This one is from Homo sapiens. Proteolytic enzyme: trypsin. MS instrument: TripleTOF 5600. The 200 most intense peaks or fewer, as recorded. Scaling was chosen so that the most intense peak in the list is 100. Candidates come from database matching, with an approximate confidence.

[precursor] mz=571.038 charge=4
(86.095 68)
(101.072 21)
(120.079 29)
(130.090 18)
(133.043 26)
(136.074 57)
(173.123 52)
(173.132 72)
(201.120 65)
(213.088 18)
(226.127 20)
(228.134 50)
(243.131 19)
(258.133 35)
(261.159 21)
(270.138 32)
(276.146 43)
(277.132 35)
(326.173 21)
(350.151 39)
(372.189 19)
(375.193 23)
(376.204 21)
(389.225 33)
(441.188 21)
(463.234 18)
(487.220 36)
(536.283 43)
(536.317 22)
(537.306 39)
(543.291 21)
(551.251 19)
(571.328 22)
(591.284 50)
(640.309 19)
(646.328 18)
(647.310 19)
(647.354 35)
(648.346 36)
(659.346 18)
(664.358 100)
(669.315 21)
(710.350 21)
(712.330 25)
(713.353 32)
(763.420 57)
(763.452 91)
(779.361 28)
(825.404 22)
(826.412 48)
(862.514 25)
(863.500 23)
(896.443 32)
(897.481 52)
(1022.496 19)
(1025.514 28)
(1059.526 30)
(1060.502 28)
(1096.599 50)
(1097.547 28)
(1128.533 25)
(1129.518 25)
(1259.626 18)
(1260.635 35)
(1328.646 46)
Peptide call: SLSVYHPQLAYC[+57.0215]VVQFLEK
Confidence: fairly high
Molecular formula: C106H161N25O29S
Monoisotopic mass: 2280.1613 Da
Matched intensity: 30%
Measured neutral mass: 2280.123 Da
Residues the ladder does not order: S1-L2, S3-A10, F16-K19
Matched peaks: y4 536.32; y5 +Q 664.36; y6 +V 763.42; y7 +V 862.51; b2 +SL 201.12; b10 1096.60; b11 +Y 1259.63; b12^2 +C[+57.0215] 710.35; b18-NH3^2 1059.53; a2 173.13; imm. L/I 86.10; imm. Q 101.07; imm. F 120.08; imm. C(cam) 133.04; imm. Y 136.07